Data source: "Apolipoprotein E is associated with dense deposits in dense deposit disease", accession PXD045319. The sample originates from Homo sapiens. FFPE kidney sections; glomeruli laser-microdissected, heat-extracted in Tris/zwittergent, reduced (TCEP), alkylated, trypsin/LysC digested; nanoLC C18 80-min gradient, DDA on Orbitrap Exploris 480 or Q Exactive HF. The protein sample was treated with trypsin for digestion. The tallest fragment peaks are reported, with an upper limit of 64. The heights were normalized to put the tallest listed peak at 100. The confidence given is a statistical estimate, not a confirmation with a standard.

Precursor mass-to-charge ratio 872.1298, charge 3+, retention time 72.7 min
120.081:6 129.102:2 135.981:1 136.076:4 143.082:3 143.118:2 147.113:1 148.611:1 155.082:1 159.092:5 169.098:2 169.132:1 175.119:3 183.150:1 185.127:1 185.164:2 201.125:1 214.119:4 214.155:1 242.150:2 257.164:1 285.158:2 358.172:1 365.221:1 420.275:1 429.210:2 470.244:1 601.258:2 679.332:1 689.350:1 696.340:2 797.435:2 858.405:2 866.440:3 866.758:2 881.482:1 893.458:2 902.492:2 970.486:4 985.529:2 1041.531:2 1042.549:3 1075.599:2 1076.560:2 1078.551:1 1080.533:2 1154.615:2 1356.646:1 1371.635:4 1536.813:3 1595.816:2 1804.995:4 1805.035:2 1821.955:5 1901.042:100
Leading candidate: AAAAGSGDLPPLGPATLLALC(+57.02)VQHSAR (prob. 0.99)
Modifications: carbamidomethylation on C21 | Chemical formula: C113H188N34O35S | Bond coverage: 14 of 26 | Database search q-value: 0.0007 | Taxon: Homo sapiens | Measured neutral mass: 2613.368 Da
Fragment assignments:
143.082,b2
155.082,GP internal
169.098,PA internal
175.119,y1
185.127,LA internal
214.119,b3
285.158,b4
365.221,PPLG internal
429.210,b6
470.244,y4
601.258,b8
696.340,b9-18
797.435,y15^2
866.440,p-17^3
902.492,y17^2
970.486,y8
1041.531,y9
1078.551,b13
1154.615,y10
1536.813,y14
1901.042,y18